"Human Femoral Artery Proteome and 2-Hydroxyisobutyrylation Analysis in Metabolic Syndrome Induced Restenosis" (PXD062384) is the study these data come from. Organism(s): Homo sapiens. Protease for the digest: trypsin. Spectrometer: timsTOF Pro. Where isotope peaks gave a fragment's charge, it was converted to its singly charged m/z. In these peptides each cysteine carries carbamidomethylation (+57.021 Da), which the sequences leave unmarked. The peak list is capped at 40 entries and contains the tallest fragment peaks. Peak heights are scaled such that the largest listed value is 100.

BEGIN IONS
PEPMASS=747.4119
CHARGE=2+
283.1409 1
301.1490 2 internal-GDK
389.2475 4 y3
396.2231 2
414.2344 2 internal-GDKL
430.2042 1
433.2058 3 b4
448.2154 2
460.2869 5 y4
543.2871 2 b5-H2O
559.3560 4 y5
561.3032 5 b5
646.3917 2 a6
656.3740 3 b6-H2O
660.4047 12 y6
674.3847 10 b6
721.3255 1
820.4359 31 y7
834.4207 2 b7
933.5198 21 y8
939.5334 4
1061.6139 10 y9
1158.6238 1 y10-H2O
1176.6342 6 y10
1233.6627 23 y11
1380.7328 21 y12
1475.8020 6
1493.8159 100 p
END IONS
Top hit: LFGDKLCTVATLR, 99%
Elemental formula: C66H112N18O19S; Theoretical neutral mass: 1492.8072 Da; Matched intensity: 94%; Bond coverage: 10 of 12; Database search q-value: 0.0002; Taxon: Homo sapiens; Measured neutral mass: 1492.809 Da